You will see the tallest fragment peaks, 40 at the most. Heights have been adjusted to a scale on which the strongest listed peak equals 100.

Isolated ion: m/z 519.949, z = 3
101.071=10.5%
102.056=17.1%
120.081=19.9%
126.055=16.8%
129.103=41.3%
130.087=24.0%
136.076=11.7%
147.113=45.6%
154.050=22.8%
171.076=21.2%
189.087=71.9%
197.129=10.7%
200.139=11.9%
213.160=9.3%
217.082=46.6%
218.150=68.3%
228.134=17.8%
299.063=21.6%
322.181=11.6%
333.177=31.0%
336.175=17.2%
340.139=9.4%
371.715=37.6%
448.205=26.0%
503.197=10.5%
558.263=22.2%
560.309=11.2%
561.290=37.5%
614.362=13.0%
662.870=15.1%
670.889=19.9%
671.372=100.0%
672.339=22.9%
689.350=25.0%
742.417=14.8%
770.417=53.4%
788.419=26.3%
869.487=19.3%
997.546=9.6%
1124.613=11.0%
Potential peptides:
* SENARLVVQIDN[Deamidated]AK (99%)
PTMs: deamidation on N12
Chemical formula: C65H112N20O24
Cleavages seen: 11 of 13
Matched peaks:
101.071=10.5% Q immonium
102.056=17.1% E immonium
120.081=19.9% ?
126.055=16.8% ?
129.103=41.3% y1-H2O+
130.087=24.0% y1-NH3+
136.076=11.7% ?
147.113=45.6% y1+
154.050=22.8% ?
171.076=21.2% ?
189.087=71.9% a2+
197.129=10.7% ?
200.139=11.9% y2-H2O+
213.160=9.3% int LV
217.082=46.6% b2+
218.150=68.3% y2+
228.134=17.8% int VQ
299.063=21.6% ?
322.181=11.6% ?
333.177=31.0% y3+
336.175=17.2% b6++
340.139=9.4% ?
371.715=37.6% ?
448.205=26.0% y4+
503.197=10.5% ?
558.263=22.2% b5+
560.309=11.2% ?
561.290=37.5% y5+
614.362=13.0% y11++
662.870=15.1% y12-NH3++
670.889=19.9% ?
671.372=100.0% ?
672.339=22.9% ?
689.350=25.0% y6+
742.417=14.8% ?
770.417=53.4% b7+
788.419=26.3% y7+
869.487=19.3% b8+
997.546=9.6% b9+
1124.613=11.0% ?

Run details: organism=Homo sapiens. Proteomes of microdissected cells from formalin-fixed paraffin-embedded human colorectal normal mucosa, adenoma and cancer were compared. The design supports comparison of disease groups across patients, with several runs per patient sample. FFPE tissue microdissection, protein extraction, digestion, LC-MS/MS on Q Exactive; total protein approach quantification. The sample: material: colorectal tissue, microdissected cells (FFPE); clinical group: cancer. The peptides come from proteins digested with trypsin. Fragmentation | HCD.